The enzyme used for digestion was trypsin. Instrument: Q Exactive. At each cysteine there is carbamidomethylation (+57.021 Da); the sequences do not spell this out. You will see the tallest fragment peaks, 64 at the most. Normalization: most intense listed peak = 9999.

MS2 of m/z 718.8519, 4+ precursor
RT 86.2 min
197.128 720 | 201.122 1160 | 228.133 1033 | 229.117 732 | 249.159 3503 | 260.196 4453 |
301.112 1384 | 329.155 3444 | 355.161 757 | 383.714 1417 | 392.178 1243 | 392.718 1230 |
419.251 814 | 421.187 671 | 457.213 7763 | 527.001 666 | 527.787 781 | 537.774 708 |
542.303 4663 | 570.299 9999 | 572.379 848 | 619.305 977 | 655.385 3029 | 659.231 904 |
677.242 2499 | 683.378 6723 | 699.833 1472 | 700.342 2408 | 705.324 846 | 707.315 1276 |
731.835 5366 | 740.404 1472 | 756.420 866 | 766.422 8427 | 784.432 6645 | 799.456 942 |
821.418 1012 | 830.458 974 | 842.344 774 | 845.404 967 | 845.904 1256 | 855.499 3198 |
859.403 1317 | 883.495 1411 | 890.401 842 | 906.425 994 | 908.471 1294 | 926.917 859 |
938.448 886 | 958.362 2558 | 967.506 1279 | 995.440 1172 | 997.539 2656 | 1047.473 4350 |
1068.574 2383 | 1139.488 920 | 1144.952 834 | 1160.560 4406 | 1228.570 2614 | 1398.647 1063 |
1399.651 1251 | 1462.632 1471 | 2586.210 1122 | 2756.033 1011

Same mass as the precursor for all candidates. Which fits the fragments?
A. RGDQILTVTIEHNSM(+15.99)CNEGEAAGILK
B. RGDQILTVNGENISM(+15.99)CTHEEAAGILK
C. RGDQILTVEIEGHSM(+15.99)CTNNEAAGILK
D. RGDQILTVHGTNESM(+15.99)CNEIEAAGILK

The answer is B, RGDQILTVNGENISM(+15.99)CTHEEAAGILK. The number of matched b and y ions is 10 for A, 18 for B, 10 for C and 11 for D.

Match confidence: 99%
Ion assignments:
570.299 b5
766.422 b7-H2O
457.213 b4
683.378 b6
784.432 b7
731.835 y13++
542.303 a5
260.196 y2
329.155 b3
855.499 a8
655.385 a6
997.539 b9
1068.574 y10
699.833 y13-CH4SO++
383.714 b7-H2O++
883.495 b8
301.112 internal GDQ
967.506 y9
845.904 y15++ iso1
392.718 b7++
995.440 y18++
201.122 internal TV
228.133 internal NI
906.425 y17-CH4SO++
830.458 y8
845.404 y15++
938.448 y17++
572.379 y6
527.787 b10++